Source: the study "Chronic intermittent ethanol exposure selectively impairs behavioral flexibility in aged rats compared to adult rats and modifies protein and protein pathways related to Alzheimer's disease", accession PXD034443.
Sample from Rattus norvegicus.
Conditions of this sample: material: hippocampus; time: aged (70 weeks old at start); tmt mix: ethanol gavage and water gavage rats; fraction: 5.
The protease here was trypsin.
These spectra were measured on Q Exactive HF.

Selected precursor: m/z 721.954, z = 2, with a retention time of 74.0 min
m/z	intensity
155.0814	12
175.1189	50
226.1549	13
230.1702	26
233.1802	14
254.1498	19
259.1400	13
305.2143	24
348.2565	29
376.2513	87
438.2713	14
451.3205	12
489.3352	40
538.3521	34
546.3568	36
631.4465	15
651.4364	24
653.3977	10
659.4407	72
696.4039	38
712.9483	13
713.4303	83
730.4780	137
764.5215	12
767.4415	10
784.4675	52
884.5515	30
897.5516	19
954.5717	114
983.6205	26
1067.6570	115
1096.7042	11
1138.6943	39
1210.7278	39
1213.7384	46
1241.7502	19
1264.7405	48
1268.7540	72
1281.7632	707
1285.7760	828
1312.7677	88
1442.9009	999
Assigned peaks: 1442.9009 -> p | 730.4780 -> b5 | 1067.6570 -> y11 | 954.5717 -> y10 | 376.2513 -> b1 | 713.4303 -> y7 | 659.4407 -> b4 | 784.4675 -> y8 | 175.1189 -> y1 | 489.3352 -> b2 | 696.4039 -> y7-NH3 | 546.3568 -> b3 | 884.5515 -> b7 | 348.2565 -> a1 | 983.6205 -> b8 | 305.2143 -> whole tag | 897.5516 -> y9 | 254.1498 -> int(PGV) | 631.4465 -> a4 | 438.2713 -> int(PGVLA) | 712.9483 -> p-H2O++ | 259.1400 -> y2-NH3 | 1096.7042 -> b9 | 767.4415 -> y8-NH3
Likeliest peptide: [+304.2071]-ALGLAPGVLATR
Probability correct: 0.99
Modified residues: a TMTpro tag on the N-terminus | Calculated mass: 1441.8941 Da | Share of listed intensity explained: 50% | Protein match: Immunity-related GTPase Q (Irgq, A0ABK0M2S5) | Residues: 613-624 | Protein's organism: Rattus norvegicus | Neutral mass: 1441.893 Da